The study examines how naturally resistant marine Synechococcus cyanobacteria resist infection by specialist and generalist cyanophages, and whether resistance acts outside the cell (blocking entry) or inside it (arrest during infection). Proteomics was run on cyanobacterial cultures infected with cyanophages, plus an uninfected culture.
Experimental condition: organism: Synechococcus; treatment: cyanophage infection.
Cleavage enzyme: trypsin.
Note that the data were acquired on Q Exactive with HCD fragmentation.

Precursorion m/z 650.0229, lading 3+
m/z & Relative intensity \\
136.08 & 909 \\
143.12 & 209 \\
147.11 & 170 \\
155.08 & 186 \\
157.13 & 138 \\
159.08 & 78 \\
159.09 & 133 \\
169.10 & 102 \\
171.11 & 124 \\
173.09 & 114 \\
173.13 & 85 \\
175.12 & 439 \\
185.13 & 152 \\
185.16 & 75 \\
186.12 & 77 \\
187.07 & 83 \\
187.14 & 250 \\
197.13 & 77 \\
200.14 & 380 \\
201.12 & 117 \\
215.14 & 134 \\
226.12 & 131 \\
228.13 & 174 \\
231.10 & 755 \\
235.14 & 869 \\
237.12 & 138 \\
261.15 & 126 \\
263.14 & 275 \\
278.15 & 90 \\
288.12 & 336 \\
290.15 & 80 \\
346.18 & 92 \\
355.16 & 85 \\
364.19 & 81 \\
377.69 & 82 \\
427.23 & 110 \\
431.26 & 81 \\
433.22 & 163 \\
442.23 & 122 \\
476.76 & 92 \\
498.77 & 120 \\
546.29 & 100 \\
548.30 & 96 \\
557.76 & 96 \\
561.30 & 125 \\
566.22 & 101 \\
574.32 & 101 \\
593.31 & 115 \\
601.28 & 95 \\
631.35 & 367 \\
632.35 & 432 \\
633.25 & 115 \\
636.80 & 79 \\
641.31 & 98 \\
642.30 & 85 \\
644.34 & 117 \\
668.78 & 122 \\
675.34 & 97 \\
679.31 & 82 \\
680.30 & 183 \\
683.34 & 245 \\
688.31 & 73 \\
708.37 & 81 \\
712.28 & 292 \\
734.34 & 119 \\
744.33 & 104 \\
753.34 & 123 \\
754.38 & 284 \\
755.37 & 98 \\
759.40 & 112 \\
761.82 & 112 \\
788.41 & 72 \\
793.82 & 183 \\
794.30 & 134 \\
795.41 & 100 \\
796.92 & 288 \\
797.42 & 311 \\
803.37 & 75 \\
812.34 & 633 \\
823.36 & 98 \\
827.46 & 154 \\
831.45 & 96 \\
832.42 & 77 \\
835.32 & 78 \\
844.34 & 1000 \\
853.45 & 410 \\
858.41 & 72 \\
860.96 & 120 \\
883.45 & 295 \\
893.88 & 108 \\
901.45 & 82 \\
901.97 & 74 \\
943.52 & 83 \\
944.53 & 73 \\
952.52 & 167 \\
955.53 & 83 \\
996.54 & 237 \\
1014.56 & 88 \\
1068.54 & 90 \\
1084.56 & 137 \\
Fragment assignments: y1 (147.11); a2 (200.14); b2 (228.13); y2 (261.15); y7(2+) (377.69); y8(2+) (427.23); y4 (431.26); b8-H2O(2+) (433.22); b8(2+) (442.23); y9(2+) (476.76); b9(2+) (498.77); y5 (546.29); b10(2+) (548.30); internal PEETAL (641.31); parent-NH3(3+) (644.34); y13-NH3(2+) (675.34); y6 (683.34); y7 (754.38); b14(2+) (759.40); y15-NH3(2+) (788.41); y15(2+) (796.92); y15(2+) M+1 (797.42); y8 (853.45); y16(2+) (860.96); b8 (883.45); y9 (952.52); b9 (996.54)
Top hit: (cam)-GLKPEETALVVAHDAVNK [less likely, 35%]; alternatively GLK(cam)PEETALVVAHDAVNK [less likely, 20%]
Same sequence; the site is what is uncertain.
Precursor neutral mass: 1947.047 Da